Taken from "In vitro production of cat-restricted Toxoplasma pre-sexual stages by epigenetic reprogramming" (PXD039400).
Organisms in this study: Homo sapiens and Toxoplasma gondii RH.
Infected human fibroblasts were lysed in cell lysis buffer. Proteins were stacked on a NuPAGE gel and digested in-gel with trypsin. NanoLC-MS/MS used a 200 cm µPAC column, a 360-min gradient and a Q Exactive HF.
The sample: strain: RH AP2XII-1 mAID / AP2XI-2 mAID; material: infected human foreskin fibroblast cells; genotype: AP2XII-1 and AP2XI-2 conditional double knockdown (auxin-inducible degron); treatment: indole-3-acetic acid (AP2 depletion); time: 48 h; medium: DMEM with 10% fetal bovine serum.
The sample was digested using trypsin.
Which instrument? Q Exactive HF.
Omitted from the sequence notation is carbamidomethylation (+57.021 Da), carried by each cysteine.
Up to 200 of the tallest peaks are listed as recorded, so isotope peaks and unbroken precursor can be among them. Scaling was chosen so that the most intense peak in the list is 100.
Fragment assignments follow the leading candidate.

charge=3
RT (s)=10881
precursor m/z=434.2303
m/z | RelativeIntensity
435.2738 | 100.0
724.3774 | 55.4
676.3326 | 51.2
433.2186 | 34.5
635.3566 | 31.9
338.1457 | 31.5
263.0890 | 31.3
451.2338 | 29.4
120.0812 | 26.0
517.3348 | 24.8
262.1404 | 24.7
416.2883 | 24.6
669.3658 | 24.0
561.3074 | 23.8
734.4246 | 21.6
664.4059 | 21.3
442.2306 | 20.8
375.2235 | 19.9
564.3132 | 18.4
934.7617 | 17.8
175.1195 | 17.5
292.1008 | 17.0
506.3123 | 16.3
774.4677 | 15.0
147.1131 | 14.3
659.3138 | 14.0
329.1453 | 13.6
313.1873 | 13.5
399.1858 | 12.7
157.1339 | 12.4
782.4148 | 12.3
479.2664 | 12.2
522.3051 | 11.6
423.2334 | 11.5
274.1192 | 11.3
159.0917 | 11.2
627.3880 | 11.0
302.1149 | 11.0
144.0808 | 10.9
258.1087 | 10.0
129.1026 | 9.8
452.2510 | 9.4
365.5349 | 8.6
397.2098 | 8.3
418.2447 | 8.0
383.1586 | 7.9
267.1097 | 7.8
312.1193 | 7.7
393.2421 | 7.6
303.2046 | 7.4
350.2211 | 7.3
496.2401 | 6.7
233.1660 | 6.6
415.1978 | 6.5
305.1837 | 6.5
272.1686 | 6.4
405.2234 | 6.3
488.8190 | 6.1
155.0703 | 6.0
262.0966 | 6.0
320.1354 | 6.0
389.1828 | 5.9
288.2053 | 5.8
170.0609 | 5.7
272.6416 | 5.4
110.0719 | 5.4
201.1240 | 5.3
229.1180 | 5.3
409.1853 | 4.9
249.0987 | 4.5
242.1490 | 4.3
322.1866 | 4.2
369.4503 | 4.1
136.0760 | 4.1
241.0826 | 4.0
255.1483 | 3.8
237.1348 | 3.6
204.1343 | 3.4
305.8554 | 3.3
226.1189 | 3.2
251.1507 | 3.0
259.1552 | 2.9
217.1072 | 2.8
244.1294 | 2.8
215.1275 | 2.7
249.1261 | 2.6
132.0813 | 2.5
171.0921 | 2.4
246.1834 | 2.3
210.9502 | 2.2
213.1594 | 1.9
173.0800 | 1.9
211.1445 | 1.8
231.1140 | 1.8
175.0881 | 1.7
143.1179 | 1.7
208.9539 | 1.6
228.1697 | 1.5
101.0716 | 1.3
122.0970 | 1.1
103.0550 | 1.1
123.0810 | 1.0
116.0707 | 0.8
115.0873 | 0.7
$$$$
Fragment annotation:
ion	m/z
Imm-F	120.08
y1	175.12
y2	322.19
y3-18	405.22
y3	423.23
y4	522.31
y6	782.41
Best hit: KFNELM[Oxidation]VTFR
P(correct): 0.90
Elemental formula: C59H93N15O16S
Matched intensity: 8%
Backbone bonds with an ion: 5 of 9
Source protein: NADPH-dependent 3-demethoxyubiquinone 3-hydroxylase, mitochondrial (COQ7, Q99807)
Organism: Homo sapiens
Residues whose order the peaks leave open: K1-E4, L5-M6
Probable second peptide in the scan: EHALLAFTLGVK, 3+, precursor 433.59. Ions: y1 147.11, b2 267.11, y3 303.20, b3 338.15, y4 416.29, y5 517.33, b5 564.31, y6 664.41